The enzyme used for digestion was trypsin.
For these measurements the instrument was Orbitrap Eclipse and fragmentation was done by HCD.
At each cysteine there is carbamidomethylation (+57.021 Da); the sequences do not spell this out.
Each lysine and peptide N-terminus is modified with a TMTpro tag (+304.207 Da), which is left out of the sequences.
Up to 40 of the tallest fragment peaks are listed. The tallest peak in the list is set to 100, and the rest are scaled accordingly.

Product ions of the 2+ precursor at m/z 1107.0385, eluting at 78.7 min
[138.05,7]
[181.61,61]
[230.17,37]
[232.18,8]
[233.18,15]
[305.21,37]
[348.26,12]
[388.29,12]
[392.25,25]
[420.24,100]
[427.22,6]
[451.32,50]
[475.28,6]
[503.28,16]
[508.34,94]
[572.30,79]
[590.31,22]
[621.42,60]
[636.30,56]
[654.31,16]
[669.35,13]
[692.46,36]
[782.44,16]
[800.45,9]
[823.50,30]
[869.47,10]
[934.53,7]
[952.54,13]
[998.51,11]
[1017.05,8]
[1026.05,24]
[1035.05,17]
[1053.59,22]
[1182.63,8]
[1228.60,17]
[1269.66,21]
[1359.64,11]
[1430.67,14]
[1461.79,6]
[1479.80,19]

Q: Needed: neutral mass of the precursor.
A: A neutral mass of 2212.062 Da follows from (m/z − 1.00728) × 2.

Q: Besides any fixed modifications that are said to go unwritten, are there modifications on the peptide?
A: Yes: oxidation on M2 and phosphorylation on S3.

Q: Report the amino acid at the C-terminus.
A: Residue: lysine (K).

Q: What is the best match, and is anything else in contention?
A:
1) DM[Oxidation]S[Phospho]PLSETEMALGK (prob. 0.98)

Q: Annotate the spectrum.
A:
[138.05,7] unknown
[181.61,61] unknown
[230.17,37] unknown
[232.18,8] unknown
[233.18,15] unknown
[305.21,37] intact tag
[348.26,12] unknown
[388.29,12] unknown
[392.25,25] a1
[420.24,100] b1
[427.22,6] internal PLSE
[451.32,50] y1
[475.28,6] unknown
[503.28,16] b2-CH4SO
[508.34,94] y2
[572.30,79] unknown
[590.31,22] unknown
[621.42,60] y3
[636.30,56] b3-H3PO4
[654.31,16] unknown
[669.35,13] unknown
[692.46,36] y4
[782.44,16] unknown
[800.45,9] unknown
[823.50,30] y5
[869.47,10] unknown
[934.53,7] y6-H2O
[952.54,13] y6
[998.51,11] unknown
[1017.05,8] unknown
[1026.05,24] unknown
[1035.05,17] unknown
[1053.59,22] y7
[1182.63,8] y8
[1228.60,17] unknown
[1269.66,21] y9
[1359.64,11] unknown
[1430.67,14] unknown
[1461.79,6] y11-H2O
[1479.80,19] y11

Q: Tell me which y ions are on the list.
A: y1, y2, y3, y4, y5, y6, y7, y8, y9 and y11.